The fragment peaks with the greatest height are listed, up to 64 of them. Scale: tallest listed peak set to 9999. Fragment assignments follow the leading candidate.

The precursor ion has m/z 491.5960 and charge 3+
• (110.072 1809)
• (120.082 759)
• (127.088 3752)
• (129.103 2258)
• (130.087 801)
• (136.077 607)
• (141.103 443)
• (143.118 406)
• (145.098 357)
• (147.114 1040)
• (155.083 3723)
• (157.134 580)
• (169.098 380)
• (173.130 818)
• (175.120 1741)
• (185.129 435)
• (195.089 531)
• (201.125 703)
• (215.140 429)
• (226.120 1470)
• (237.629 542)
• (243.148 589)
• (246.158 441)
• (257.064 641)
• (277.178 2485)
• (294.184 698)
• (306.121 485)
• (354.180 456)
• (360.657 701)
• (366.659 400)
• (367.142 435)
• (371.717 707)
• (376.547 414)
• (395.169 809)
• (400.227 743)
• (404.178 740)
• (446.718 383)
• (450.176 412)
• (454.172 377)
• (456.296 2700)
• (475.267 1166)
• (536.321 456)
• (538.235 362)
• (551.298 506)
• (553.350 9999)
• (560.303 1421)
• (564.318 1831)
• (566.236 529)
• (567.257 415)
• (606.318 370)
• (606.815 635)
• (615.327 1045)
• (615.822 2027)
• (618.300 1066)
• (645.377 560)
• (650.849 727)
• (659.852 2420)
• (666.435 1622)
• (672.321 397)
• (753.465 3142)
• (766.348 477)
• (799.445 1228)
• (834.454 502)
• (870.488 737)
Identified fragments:
y5 553.350
a2 127.088
b2 155.083
y7 753.465
y4 456.296
y5++ 277.178
y13++ 659.852
y12-NH3++ 615.822
Imm-H 110.072
y1 175.120
y6 666.435
b3 226.120
y11++ 560.303
y12-H2O++ 615.327
int SL-CO 173.130
b9-H2O++ 395.169
b9++ 404.178
y13-H2O++ 650.849
int SL 201.125
b8++ 360.657
int IA-CO 157.134
int GH 195.089
y11-H2O++ 551.298
y5-NH3 536.321
b4 354.180
int PA-CO 141.103
y2 246.158
int IA 185.129
int PA 169.098
ID: GPAQGDGHSLPPIAR, probability 0.99
Error: +8.8 ppm
Matched intensity: 67%
Bonds covered: 9 of 14
From protein: F-box only protein 42 (FBXO42, Q6P3S6)
Measured neutral mass: 1471.766 Da

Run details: Sample species: Homo sapiens. Frag. method: HCD.